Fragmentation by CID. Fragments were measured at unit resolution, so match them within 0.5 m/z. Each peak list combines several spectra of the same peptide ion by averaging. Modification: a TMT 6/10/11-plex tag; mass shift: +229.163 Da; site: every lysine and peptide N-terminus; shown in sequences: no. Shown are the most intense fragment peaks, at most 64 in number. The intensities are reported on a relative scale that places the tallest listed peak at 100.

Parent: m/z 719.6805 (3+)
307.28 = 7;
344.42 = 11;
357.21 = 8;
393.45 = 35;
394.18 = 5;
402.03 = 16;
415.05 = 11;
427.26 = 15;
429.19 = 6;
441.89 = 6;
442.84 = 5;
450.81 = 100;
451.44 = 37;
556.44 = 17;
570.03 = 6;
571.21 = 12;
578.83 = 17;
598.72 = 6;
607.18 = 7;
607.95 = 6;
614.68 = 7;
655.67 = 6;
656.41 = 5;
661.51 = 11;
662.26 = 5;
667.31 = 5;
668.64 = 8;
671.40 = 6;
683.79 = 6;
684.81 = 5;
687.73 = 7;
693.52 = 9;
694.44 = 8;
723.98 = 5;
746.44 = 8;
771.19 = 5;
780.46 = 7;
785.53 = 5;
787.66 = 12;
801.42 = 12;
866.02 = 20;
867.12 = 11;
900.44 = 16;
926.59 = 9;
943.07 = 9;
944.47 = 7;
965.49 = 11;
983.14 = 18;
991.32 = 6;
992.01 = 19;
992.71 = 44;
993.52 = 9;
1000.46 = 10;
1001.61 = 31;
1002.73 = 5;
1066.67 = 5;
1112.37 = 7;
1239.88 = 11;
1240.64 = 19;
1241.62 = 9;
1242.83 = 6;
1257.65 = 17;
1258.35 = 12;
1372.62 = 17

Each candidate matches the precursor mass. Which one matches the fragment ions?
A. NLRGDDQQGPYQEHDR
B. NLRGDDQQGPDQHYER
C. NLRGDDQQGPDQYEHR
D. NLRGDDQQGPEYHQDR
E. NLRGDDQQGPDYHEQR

A; NLRGDDQQGPYQEHDR. Totals of matched b and y ions: 18 for A, 14 for B, 14 for C, 15 for D and 14 for E.

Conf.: very high
Annotated peaks: 307.28 = b3^2+, 344.42 = b1, 393.45 = b5^2+, 427.26 = y3, 450.81 = b6^2+, 556.44 = y4, 570.03 = b8-H2O^2+, 578.83 = b8^2+, 667.31 = y5-NH3, 785.53 = b5, 801.42 = b12^2+, 866.02 = b13^2+, 900.44 = b6, 944.47 = y7, 983.14 = b15-H2O^2+, 992.01 = b15^2+, 1001.61 = y8, 1002.73 = y8 iso1, 1240.64 = y10-NH3, 1241.62 = y10-NH3 iso1, 1257.65 = y10, 1372.62 = y11